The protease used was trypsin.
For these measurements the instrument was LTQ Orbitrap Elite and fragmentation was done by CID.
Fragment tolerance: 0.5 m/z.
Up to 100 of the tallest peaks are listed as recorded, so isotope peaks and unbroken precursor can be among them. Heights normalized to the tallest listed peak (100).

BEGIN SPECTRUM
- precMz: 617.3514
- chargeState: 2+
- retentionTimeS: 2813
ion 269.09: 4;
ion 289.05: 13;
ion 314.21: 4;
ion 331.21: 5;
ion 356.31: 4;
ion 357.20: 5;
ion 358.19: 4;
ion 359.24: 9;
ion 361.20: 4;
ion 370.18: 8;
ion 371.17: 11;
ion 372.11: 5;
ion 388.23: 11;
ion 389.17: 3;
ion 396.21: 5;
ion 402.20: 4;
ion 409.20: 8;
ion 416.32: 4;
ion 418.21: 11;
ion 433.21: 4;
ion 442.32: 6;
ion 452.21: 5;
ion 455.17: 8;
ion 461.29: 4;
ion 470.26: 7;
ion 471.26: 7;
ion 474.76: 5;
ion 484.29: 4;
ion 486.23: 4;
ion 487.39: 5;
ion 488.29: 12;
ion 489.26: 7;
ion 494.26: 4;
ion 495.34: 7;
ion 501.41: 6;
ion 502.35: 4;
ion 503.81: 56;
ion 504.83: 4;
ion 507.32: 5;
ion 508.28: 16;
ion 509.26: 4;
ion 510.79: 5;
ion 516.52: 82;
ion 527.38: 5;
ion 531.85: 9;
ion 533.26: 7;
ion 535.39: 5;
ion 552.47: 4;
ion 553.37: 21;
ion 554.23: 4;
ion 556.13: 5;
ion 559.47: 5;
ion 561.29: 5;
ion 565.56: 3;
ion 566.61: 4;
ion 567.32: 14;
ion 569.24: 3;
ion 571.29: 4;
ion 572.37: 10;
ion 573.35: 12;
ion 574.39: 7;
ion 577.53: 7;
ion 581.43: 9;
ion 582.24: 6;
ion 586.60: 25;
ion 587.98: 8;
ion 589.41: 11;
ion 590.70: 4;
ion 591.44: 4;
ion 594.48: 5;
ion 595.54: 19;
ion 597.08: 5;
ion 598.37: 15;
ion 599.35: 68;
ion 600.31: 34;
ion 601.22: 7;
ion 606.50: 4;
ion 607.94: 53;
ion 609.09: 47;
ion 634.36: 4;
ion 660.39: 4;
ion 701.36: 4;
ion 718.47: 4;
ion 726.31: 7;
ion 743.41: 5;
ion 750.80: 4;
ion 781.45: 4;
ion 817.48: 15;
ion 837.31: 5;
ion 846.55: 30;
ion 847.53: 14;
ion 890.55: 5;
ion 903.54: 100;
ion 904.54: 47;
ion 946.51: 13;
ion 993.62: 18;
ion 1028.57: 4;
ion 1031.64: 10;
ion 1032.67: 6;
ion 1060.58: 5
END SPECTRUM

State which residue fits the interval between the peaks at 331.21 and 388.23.
The two peaks differ by 57.02; this matches glycine (G), residue mass 57.02.

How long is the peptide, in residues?
Peptide length = 11 residues.

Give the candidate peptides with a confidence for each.
1. TTKGPQIFVSR - high

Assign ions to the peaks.
903.54 -> y8, 516.52 -> y9(2+), 607.94 -> p-18(2+), 904.54 -> y8 iso1, 846.55 -> y7, 508.28 -> y4, 847.53 -> y7 iso1, 371.17 -> b4-17, 388.23 -> b4, 1031.64 -> y9, 370.18 -> b4-18, 726.31 -> b7, 1032.67 -> y9 iso1, 331.21 -> b3, 361.20 -> y3, 509.26 -> y4 iso1, 314.21 -> b3-17, 389.17 -> b4 iso1

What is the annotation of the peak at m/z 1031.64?
The identity of the m/z 1031.64 peak is y9: the last 9 residues (KGPQIFVSR), charge 1+.